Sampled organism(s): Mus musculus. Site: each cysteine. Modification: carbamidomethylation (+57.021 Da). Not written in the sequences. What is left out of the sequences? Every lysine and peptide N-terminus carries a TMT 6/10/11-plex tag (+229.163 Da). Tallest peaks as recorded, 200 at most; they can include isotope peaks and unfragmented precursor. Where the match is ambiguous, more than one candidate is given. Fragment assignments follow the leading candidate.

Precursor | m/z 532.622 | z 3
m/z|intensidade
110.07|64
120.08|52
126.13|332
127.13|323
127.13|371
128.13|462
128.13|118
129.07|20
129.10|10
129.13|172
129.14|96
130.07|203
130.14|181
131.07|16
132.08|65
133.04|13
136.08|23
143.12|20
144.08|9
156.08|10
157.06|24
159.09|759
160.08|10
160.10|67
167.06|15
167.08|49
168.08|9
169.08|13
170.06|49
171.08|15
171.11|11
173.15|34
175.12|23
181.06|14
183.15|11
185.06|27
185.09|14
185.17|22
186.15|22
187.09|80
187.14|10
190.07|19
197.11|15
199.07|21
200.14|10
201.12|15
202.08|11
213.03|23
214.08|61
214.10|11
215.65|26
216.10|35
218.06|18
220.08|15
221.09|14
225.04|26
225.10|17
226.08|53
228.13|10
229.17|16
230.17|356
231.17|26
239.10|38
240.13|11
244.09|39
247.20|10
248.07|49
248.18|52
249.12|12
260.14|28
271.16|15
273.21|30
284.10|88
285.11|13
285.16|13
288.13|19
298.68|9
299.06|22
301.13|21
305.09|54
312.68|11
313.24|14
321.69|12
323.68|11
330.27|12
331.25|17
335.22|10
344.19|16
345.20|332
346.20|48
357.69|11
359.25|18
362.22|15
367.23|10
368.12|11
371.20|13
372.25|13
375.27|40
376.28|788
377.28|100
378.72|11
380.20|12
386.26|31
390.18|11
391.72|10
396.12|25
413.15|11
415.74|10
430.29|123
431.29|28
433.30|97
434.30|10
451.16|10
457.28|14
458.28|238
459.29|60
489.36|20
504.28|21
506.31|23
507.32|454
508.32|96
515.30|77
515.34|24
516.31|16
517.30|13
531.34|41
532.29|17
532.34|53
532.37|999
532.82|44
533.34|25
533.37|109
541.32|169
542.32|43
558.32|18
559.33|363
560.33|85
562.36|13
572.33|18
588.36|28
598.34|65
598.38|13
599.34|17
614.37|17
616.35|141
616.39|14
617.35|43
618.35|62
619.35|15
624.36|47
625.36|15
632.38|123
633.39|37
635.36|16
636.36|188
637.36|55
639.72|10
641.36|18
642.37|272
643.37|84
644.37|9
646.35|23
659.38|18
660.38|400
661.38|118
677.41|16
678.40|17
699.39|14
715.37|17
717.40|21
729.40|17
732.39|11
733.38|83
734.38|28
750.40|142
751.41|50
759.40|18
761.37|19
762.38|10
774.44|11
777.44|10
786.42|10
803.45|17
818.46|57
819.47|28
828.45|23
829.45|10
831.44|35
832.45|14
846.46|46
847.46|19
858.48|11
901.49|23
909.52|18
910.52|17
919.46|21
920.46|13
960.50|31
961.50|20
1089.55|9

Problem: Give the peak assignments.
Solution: 376.28 = y1, 507.32 = y2, 636.36 = y3, 750.40 = y4, 380.20 = y7(3+), 345.20 = b1, 458.28 = b2, 559.33 = b3, 660.38 = b4, 846.46 = b5, 960.50 = b6, 1089.55 = b7, 359.25 = y1-NH3, 618.35 = y3-H2O, 732.39 = y4-H2O, 733.38 = y4-NH3, 919.46 = y5-NH3, 541.32 = b3-H2O, 642.37 = b4-H2O, 828.45 = b5-H2O, 430.29 = a2, 632.38 = a4, 818.46 = a5, 216.10 = internal NE-CO, 226.08 = internal NE-H2O, 244.09 = internal NE, 260.14 = internal TW-CO, 288.13 = internal TW, 301.13 = internal WN, 159.09 = immonium W, 230.17 = whole tag, 126.13 = reporter, 127.13 = reporter, 127.13 = reporter, 128.13 = reporter, 128.13 = reporter, 129.13 = reporter, 129.14 = reporter, 130.14 = reporter, 160.10 = immonium W iso1, 231.17 = whole tag iso1, 346.20 = b1 iso1, 377.28 = y1 iso1, 431.29 = a2 iso1, 459.29 = b2 iso1, 508.32 = y2 iso1, 542.32 = b3-H2O iso1, 560.33 = b3 iso1, 619.35 = y3-H2O iso1, 633.39 = a4 iso1, 637.36 = y3 iso1, 643.37 = b4-H2O iso1, 644.37 = b4-H2O iso2, 661.38 = b4 iso1, 734.38 = y4-NH3 iso1, 751.41 = y4 iso1, 819.47 = a5 iso1, 829.45 = b5-H2O iso1, 847.46 = b5 iso1, 920.46 = y5-NH3 iso1, 961.50 = b6 iso1

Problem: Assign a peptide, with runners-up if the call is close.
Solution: N[Deamidated]ITTWNEMK (0.99)